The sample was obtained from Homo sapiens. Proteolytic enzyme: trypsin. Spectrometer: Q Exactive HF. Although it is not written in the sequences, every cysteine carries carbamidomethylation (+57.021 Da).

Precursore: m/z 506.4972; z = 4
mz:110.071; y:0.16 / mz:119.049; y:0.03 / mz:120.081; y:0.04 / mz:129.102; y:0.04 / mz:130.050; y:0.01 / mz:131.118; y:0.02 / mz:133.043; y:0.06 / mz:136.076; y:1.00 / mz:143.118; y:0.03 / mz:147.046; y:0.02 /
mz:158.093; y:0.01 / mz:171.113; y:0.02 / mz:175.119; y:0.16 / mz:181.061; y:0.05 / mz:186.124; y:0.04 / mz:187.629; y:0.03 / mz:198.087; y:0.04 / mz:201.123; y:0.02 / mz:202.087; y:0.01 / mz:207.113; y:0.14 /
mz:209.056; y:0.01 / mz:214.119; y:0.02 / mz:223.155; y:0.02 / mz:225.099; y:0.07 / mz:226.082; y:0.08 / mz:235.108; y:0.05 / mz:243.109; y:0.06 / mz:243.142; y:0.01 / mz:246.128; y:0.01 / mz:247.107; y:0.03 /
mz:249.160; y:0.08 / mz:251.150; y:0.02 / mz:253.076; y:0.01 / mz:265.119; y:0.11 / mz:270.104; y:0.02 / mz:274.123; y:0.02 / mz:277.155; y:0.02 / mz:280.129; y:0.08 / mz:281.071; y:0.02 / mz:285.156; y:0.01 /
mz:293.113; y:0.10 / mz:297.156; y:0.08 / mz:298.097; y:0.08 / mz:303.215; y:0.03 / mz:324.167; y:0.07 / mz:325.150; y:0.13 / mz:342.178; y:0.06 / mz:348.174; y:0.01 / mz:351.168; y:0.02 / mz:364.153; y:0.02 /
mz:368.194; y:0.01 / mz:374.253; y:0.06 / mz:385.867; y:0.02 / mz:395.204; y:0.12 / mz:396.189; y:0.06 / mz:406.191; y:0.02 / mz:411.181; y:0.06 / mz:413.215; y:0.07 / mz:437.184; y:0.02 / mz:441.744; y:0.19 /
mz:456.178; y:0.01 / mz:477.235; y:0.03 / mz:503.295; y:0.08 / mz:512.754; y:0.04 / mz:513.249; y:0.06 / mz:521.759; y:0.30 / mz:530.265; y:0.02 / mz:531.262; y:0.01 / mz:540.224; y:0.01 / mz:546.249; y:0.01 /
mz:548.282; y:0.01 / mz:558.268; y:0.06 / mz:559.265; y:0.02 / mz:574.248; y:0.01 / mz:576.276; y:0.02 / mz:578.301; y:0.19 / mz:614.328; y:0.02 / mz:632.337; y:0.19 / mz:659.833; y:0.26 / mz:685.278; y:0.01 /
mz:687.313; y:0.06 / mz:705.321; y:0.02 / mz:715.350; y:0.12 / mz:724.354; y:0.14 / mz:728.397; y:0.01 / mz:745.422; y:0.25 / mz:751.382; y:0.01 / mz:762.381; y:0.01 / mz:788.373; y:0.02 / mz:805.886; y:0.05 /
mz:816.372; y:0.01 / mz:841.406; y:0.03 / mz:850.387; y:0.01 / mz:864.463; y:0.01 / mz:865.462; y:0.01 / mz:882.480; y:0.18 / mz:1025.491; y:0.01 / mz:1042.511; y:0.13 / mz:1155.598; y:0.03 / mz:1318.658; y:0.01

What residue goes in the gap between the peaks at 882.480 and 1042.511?
The peaks are 160.031 apart, matching cysteine (C) with carbamidomethylation with residue mass 160.031.

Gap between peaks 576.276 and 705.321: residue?
The peaks are 129.045 apart, matching glutamate (E) with residue mass 129.043.

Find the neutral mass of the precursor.
M = (m/z − 1.00728) × 4 = 2021.960 Da.

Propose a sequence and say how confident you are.
QNVAYEYLCHLEEAKR, probability 99%

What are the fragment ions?
175.12 is y1 +R, 303.22 is y2 +K, 374.25 is y3 +A, 187.63 is y3++, 503.30 is y4 +E, 632.34 is y5 +E, 745.42 is y6 +L, 882.48 is y7 +H, 441.74 is y7++, 1042.51 is y8 +C, 521.76 is y8++, 348.17 is y8+++, 1155.60 is y9 +L, 578.30 is y9++, 385.87 is y9+++, 1318.66 is y10 +Y, 659.83 is y10++, 724.35 is y11++ +E, 805.89 is y12++ +Y, 841.41 is y13++ +A, 243.11 is b2 +QN, 342.18 is b3 +V, 413.22 is b4 +A, 576.28 is b5 +Y, 705.32 is b6 +E, 158.09 is y1-NH3, 243.14 is y4-H2O++, 614.33 is y5-H2O, 728.40 is y6-NH3, 864.46 is y7-H2O, 865.46 is y7-NH3, 1025.49 is y8-NH3, 512.75 is y8-H2O++, 513.25 is y8-NH3++, 715.35 is y11-H2O++, 225.10 is b2-H2O, 226.08 is b2-NH3, 324.17 is b3-H2O, 325.15 is b3-NH3, 395.20 is b4-H2O, 396.19 is b4-NH3, 558.27 is b5-H2O, 687.31 is b6-H2O, 548.28 is a5, 143.12 is int VA-CO, 171.11 is int VA, 186.12 is int NV-CO, 207.11 is int AY-CO, 214.12 is int NV, 223.16 is int HL-CO, 235.11 is int AY, 246.13 is int LC-CO, 249.16 is int YL-CO, 251.15 is int HL, 265.12 is int YE-CO, 270.10 is int CH-CO, 274.12 is int LC, 277.16 is int YL, 285.16 is int NVA, 293.11 is int YE, 298.10 is int CH, 364.15 is int AYE, 411.18 is int LCH, 437.18 is int YLC, 456.18 is int YEY, 540.22 is int CHLE, 574.25 is int YLCH, 110.07 is H immonium, 133.04 is C(cam) immonium, 136.08 is Y immonium

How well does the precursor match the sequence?
The calculated m/z comes out at 506.4980, for an error of -1.6 ppm.

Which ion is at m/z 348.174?
Ion: y8+++. m/z: 348.174. Corresponds to the last 8 residues (CHLEEAKR), charge 3+.

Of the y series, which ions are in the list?
y1, y2, y3, y4, y5, y6, y7, y8, y9, y10, y11, y12 and y13.

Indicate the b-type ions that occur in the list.
b2, b3, b4, b5 and b6.